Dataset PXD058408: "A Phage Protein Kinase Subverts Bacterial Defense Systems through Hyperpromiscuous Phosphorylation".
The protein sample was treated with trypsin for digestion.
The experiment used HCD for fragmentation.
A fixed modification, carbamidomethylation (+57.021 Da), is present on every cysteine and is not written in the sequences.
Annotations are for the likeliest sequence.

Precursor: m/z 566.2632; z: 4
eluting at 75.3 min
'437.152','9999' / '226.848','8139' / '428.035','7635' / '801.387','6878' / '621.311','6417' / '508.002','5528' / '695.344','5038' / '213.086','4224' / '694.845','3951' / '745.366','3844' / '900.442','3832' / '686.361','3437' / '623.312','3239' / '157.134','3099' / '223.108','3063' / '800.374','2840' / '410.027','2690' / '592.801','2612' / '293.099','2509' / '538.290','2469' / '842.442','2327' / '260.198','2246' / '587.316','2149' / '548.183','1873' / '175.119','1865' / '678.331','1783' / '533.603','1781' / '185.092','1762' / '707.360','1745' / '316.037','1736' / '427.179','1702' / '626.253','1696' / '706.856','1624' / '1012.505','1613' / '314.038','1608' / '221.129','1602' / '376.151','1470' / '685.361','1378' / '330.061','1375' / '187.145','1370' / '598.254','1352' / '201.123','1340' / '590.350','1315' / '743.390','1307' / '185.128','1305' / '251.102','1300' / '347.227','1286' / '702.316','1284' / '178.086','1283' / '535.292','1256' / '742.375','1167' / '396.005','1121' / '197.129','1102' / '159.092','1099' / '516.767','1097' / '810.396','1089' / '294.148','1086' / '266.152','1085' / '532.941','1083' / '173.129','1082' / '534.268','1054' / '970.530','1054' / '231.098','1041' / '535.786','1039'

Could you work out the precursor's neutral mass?
Neutral mass: 2261.024 Da; formula: (m/z − 1.00728) × 4.

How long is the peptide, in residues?
Length: 19 residues.

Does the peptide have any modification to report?
No, none to report.

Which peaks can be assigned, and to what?
347.227 (y(3) +TVK) | 590.350 (y(5) +KD) | 842.442 (y(7) +HD) | 535.292 (y(9)²⁺ +VQ) | 592.801 (y(10)²⁺ +D) | 621.311 (y(11)²⁺ +G) | 694.845 (y(12)²⁺ +F) | 745.366 (y(13)²⁺ +T) | 900.442 (y(15)²⁺ +YF) | 251.102 (b(2) +YS) | 626.253 (b(5) +PDY) | 810.396 (y(14)-NH3²⁺) | 223.108 (a(2)) | 598.254 (a(5)) | 376.151 (PDY internal) | 695.344 (y(12)²⁺ 13C)

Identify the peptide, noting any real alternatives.
YSPDYFTFGDVQHDKDTVK
Confidence: confident

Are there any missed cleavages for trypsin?
Uncut after K15; total 1.

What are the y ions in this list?
y3, y5, y7, y9, y10, y11, y12, y13 and y15.

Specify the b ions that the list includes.
b2 and b5.